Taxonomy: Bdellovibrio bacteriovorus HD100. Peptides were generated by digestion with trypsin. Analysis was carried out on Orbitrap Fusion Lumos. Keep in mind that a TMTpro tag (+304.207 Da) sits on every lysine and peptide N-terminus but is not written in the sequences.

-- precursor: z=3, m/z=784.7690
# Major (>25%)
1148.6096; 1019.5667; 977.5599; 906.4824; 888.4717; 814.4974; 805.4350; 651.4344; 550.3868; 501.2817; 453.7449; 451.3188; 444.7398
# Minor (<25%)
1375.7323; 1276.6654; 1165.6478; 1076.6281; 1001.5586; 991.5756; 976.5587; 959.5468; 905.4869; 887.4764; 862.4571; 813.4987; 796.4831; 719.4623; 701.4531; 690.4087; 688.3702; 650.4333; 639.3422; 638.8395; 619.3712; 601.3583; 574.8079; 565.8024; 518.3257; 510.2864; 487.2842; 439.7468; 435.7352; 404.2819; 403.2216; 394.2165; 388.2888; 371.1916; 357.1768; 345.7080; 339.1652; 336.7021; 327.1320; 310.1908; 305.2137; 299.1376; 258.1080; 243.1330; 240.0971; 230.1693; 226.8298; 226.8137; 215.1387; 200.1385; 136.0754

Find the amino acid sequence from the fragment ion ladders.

The precursor at m/z 784.7690, charge 3+, has a neutral mass of 2351.285 Da.

y ions: C-terminus first, starting mass water plus a proton (19.018):
y1 451.3188: +432.3010 = K(+304.21)
y2 550.3868: +99.0680 = V
y3 651.4344: +101.0476 = T
y4 814.4974: +163.0630 = Y
y5 977.5599: +163.0625 = Y
y6 1076.6281: +99.0682 = V
Beyond the last y ion, up to the whole peptide (MH+): 1275.66 = a gap that this step does not resolve

The b ladder begins at 1.007 (a proton) and is read from the N-terminus:
b1 404.2819: +403.2746 = V with the terminal +304.21
b(n) 518.3257: +114.0438 = maybe N, or G + G
b(n) 619.3712: +101.0455 = T
b(n) 690.4087: +71.0375 = A
b(n) 805.4350: +115.0263 = D
b(n) 906.4824: +101.0474 = T
b(n) 1019.5667: +113.0843 = L/I
b(n) 1148.6096: +129.0429 = E
b(n) 1276.6654: +128.0558 = Q
b(n) 1375.7323: +99.0669 = V

So far the sequence reads V{114.0438}TADTLEQVYYTVK, with masses in place of the unread parts. Mass does not tell L from I, so L stands for either.

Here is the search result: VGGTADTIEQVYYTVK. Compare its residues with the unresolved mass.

GG accounts for the 114.0438 gap (calc. 114.043).
Total: 2351.287 Da calculated, 2351.285 Da from the precursor.

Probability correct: 99%
Peak annotations: 136.0754 imm Y, 215.1387 int TI, 240.0971 int EQ-H2O, 243.1330 int IE, 258.1080 int EQ, 299.1376 int YY-CO, 305.2137 tag ion, 327.1320 int YY, 339.1652 int EQV-H2O, 357.1768 int EQV, 371.1916 int IEQ, 404.2819 b1, 451.3188 y1, 518.3257 b3, 550.3868 y2, 601.3583 b4-H2O, 619.3712 b4, 651.4344 y3, 690.4087 b5, 796.4831 y4-H2O, 805.4350 b6, 814.4974 y4, 888.4717 b7-H2O, 906.4824 b7, 959.5468 y5-H2O, 977.5599 y5, 991.5756 a8, 1001.5586 b8-H2O, 1019.5667 b8, 1076.6281 y6, 1148.6096 b9, 1276.6654 b10, 1375.7323 b11